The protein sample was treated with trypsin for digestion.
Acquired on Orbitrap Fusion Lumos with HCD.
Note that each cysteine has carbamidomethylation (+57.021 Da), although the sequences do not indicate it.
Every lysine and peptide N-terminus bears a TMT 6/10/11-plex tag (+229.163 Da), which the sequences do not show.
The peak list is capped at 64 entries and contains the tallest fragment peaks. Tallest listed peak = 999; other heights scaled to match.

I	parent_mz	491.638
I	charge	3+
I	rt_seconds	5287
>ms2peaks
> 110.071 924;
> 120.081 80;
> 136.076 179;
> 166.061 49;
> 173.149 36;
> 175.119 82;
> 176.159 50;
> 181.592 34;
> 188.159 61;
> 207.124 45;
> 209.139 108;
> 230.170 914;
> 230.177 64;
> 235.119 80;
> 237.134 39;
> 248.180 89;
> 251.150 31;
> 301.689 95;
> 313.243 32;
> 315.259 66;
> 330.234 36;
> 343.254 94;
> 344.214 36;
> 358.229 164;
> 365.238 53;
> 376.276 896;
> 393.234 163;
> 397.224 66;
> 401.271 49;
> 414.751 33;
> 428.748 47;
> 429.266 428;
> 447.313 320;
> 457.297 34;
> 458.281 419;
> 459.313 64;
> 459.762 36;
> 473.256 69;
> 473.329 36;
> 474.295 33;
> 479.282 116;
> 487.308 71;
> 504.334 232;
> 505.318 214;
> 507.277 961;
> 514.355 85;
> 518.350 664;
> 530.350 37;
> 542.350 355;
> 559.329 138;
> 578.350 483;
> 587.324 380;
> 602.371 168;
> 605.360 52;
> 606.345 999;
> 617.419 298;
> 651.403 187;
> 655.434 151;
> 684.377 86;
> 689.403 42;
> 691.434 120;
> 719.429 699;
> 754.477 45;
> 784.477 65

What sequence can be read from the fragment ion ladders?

The precursor, m/z 491.638 with charge state 3+, has neutral mass 1471.892 Da.

y series from the C-terminal end, starting value H2O + H+ (19.018):
y1 376.276: +357.258 = K(+229.16)
y2 447.313: +71.037 = A
y3 518.350: +71.037 = A
y4 617.419: +99.069 = V
y5 754.477: +137.058 = H
Remainder from the last y ion to MH+: 718.42 = a gap of unknown composition

b series, N-terminal residue first, counted from a proton (1.007):
b1 393.234: +392.227 = Y with the terminal +229.16
b2 507.277: +114.043 = N
b3 606.345: +99.068 = V
b4 719.429: +113.084 = L/I

Peptide matched to the spectrum: YNVLHVAAK, computed mass 1471.892 Da. The ladders do not distinguish L from I.

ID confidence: firm
Peak labels: b3 = 606.345; b2 = 507.277; H immonium = 110.071; intact tag = 230.170; y1 = 376.276; b4 = 719.429; y3 = 518.350; a3 = 578.350; y2 = 447.313; y4 = 617.419; Y immonium = 136.076; b1 = 393.234; a4 = 691.434; a2 = 479.282; int(HV-CO) = 209.139; a1 = 365.238; b5++ = 428.748; y5 = 754.477; int(HV) = 237.134; int(LH) = 251.150
Further peaks fit a co-eluting peptide: LDEPHFGAK, 3+, precursor 491.28. Ions: b2 = 458.281; y3 = 504.334; b3 = 587.324; y4 = 651.403; b4 = 684.377